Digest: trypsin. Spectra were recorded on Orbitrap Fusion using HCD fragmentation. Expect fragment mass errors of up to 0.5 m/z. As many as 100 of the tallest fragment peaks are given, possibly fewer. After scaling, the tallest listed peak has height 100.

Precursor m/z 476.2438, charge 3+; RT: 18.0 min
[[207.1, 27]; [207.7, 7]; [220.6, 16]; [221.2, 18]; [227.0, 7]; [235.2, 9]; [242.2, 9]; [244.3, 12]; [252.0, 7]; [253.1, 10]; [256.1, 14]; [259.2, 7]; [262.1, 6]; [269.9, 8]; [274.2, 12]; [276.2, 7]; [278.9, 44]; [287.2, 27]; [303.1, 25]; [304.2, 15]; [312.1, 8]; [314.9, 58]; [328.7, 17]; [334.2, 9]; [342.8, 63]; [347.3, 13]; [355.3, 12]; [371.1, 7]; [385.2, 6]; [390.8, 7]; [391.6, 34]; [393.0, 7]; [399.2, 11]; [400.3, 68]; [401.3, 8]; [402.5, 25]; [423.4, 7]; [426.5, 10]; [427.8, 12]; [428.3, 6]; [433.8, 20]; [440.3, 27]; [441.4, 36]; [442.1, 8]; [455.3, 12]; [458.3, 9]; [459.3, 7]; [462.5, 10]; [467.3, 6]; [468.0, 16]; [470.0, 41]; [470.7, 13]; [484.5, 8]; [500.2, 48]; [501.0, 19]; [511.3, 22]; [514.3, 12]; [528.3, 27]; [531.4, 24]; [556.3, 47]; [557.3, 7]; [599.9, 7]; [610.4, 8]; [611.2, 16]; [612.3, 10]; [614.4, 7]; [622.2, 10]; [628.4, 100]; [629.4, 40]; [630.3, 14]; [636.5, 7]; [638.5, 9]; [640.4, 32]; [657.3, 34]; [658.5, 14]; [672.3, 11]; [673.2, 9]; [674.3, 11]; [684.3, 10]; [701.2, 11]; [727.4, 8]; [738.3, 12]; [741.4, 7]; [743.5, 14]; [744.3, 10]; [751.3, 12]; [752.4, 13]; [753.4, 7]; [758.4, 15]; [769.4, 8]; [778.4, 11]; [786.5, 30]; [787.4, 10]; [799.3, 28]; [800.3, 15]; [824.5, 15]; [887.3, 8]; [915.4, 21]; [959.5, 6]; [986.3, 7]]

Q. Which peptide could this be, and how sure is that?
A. RFHDQDPEVRK (99%)

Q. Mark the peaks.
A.
y5	628.4
b6 2+	400.3
b5 2+ or b8 3+	342.8
y5 2+	314.9
b4	556.3
b4 2+	278.9
y5 isotope	629.4
b3	441.4
b6	799.3
b2-NH3	287.2
y3	402.5
y2	303.1
y4	531.4
b3 2+	221.2
b6 isotope	800.3
y6	743.5
b5	684.3
b3-H2O	423.4
b4 isotope	557.3
a2	276.2
y3-NH3	385.2

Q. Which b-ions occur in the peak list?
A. b3, b4, b5 and b6.